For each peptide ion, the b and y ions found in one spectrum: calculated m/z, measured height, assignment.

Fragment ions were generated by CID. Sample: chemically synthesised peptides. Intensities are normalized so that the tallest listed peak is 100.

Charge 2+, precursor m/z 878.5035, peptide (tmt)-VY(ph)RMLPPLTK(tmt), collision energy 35
329.239 2 b1
376.276 10 y1
477.323 10 y2
486.751 1 b5(2+)
572.268 2 b2
590.407 4 y3
640.345 1 b8(2+)
687.460 14 y4
690.869 3 b9(2+)
714.388 2 y9(2+)
728.369 5 b3
784.513 100 y5
859.410 8 b4
897.597 7 y6
972.494 77 b5
1028.638 5 y7
1069.547 5 b6
1184.739 1 y8
1279.684 7 b8
1380.731 2 b9
1427.768 1 y9

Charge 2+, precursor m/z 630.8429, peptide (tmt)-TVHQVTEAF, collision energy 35
237.123 1 y2
348.206 12 b4(2+)
397.740 17 b5(2+)
430.286 3 b2
448.264 11 b6(2+)
467.214 3 y4
512.785 55 b7(2+)
548.303 100 b8(2+)
566.282 2 y5
567.345 9 b3
694.341 2 y6
695.404 8 b4
794.472 21 b5
831.400 1 y7
895.520 3 b6

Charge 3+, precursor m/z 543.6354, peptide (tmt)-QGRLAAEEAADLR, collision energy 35
175.119 2 y1
288.203 39 y2
478.280 4 b7(2+)
529.777 1 y10(2+)
578.320 3 b9(2+)
613.838 2 b10(2+)
636.339 1 y12(2+)
671.352 100 b11(2+)
674.347 1 y6
727.894 1 b12(2+)

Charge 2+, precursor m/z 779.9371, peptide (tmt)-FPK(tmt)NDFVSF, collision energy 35
377.239 11 b1
473.300 3 b4(2+)
474.291 1 b2
530.813 100 b5(2+)
591.821 1 y8(2+)
604.347 35 b6(2+)
614.282 3 y5
653.882 49 b7(2+)
697.398 27 b8(2+)
831.549 3 b3
1060.619 2 b5
1182.636 23 y8
1207.688 1 b6

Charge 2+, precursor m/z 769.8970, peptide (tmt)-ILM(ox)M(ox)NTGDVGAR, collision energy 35
303.178 3 y3
343.254 12 b1
402.246 100 y4
456.338 8 b2
574.294 4 y6
603.374 4 b3
675.342 3 y7
750.409 1 b4
789.385 3 y8
864.452 2 b5
936.420 3 y9
965.500 2 b6
1022.521 1 b7
1083.456 5 y10
1137.548 52 b8
1196.540 9 y11
1236.617 4 b9
1364.675 3 b11

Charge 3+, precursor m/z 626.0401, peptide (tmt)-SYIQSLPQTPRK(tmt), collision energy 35
315.218 12 y3(2+)
317.202 26 b1
376.276 41 y1
478.298 79 y6(2+)
480.266 50 b2
532.377 9 y2
534.840 21 y7(2+)
578.356 56 y8(2+)
593.350 88 b3
629.430 6 y3
642.385 68 y9(2+)
698.927 71 y10(2+)
721.408 35 b4
730.477 12 y4
750.922 26 b11(2+)
780.459 100 y11(2+)
808.440 68 b5
858.536 21 y5
921.524 74 b6
955.589 85 y6
1068.673 9 y7
1146.636 3 b8
1155.705 9 y8
1247.683 3 b9
1283.763 3 y9

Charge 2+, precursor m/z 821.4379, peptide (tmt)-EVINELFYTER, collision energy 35
304.162 2 y2
358.174 5 y5(2+)
359.213 65 b1
405.209 5 y3
414.716 3 y6(2+)
458.281 60 b2
479.237 3 y7(2+)
536.259 3 y8(2+)
568.273 20 y4
571.365 43 b3
592.801 8 y9(2+)
642.335 9 y10(2+)
685.408 100 b4
715.341 33 y5
814.451 36 b5
828.425 41 y6
927.535 71 b6
957.468 26 y7
1071.510 70 y8
1074.603 64 b7
1184.595 70 y9
1237.667 32 b8
1283.663 68 y10
1338.714 11 b9
1467.757 33 b10

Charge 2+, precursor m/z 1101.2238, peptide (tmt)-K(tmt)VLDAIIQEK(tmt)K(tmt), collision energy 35
376.276 3 y1
587.428 19 b1
644.424 6 y7(2+)
686.497 11 b2
733.534 22 y2
734.961 4 b9(2+)
758.479 1 y9(2+)
799.581 10 b3
862.576 10 y3
913.590 18 b10(2+)
914.608 100 b4
985.645 19 b5
990.635 13 y4
1103.719 3 y5
1211.813 11 b7
1216.803 7 y6
1287.840 82 y7
1339.871 8 b8
1402.867 12 y8
1468.914 12 b9
1515.951 12 y9
1615.019 12 y10
1826.172 3 b10

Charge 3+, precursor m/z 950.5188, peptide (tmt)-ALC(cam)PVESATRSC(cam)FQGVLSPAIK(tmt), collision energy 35
301.207 13 b1
329.228 2 y4(2+)
376.276 35 y1
414.291 18 b2
489.360 13 y2
507.331 1 y8(2+)
560.397 7 y3
574.322 29 b3
644.895 2 y10(2+)
657.450 75 y4
671.375 2 b4
701.372 8 b11(2+)
744.482 43 y5
768.426 4 y12(2+)
770.443 10 b5
781.387 10 b12(2+)
846.477 8 y13(2+)
854.921 6 b13(2+)
857.566 36 y6
897.001 25 y14(2+)
899.486 32 b6
918.950 73 b14(2+)
932.519 31 y15(2+)
956.634 2 y7
976.035 44 y16(2+)
986.518 4 b7
996.995 63 b16(2+)
1013.656 15 y8
1040.557 15 y17(2+)
1053.537 51 b17(2+)
1057.555 6 b8
1090.091 5 y18(2+)
1097.053 77 b18(2+)
1138.617 100 y19(2+)
1141.714 5 y9
1145.580 2 b19(2+)
1158.603 6 b9
1181.098 39 b20(2+)
1218.632 62 y20(2+)
1237.640 38 b21(2+)
1275.175 45 y21(2+)
1288.783 6 y10
1314.704 2 b10
1448.813 1 y11
1535.845 5 y12
1561.766 1 b12
1708.835 1 b13
1893.915 2 b15

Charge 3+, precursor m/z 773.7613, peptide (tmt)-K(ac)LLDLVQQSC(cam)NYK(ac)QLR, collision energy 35
257.184 3 b2(2+)
288.203 8 y2
313.726 2 b3(2+)
371.239 3 b4(2+)
375.219 2 y5(2+)
400.276 3 b1
416.262 20 y3
427.781 11 b5(2+)
432.240 1 y6(2+)
477.315 18 b6(2+)
512.256 4 y7(2+)
513.360 6 b2
541.345 4 b7(2+)
555.772 10 y8(2+)
586.367 29 y4
605.374 15 b8(2+)
619.801 11 y9(2+)
626.444 12 b3
648.890 40 b9(2+)
683.830 33 y10(2+)
733.364 12 y11(2+)
741.471 39 b4
749.430 21 y5
785.927 3 b11(2+)
789.906 6 y12(2+)
847.420 3 y13(2+)
854.555 31 b5
863.473 17 y6
867.458 47 b12(2+)
903.962 5 y14(2+)
952.511 25 b13(2+)
953.623 68 b6
960.504 3 y15(2+)
1016.540 10 b14(2+)
1023.504 22 y7
1073.082 100 b15(2+)
1081.682 80 b7
1110.536 23 y8
1209.740 11 b8
1238.595 9 y9
1296.772 3 b9
1366.653 4 y10
1456.803 1 b10
1733.909 2 b12

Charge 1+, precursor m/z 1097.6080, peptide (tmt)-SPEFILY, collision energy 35
317.202 4 b1
414.255 2 b2
543.298 23 b3
690.366 60 b4
781.413 10 y6
803.450 97 b5
916.534 100 b6

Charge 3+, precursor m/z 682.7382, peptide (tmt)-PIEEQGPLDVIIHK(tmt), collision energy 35
257.171 23 y2(2+)
313.713 14 y3(2+)
327.223 3 b1
370.255 7 y4(2+)
376.276 46 y1
419.789 14 y5(2+)
440.307 14 b2
477.303 3 y6(2+)
513.335 100 y2
533.845 4 y7(2+)
569.350 19 b3
582.371 5 y8(2+)
610.882 5 y9(2+)
626.419 73 y3
698.392 19 b4
739.503 40 y4
803.954 2 y12(2+)
826.451 44 b5
835.969 21 b13(2+)
838.571 7 y5
860.496 1 y13(2+)
883.472 36 b6
953.598 6 y6
1066.682 1 y7
1093.609 6 b8
1208.636 28 b9
1307.704 13 b10
1420.788 8 b11
1533.873 6 b12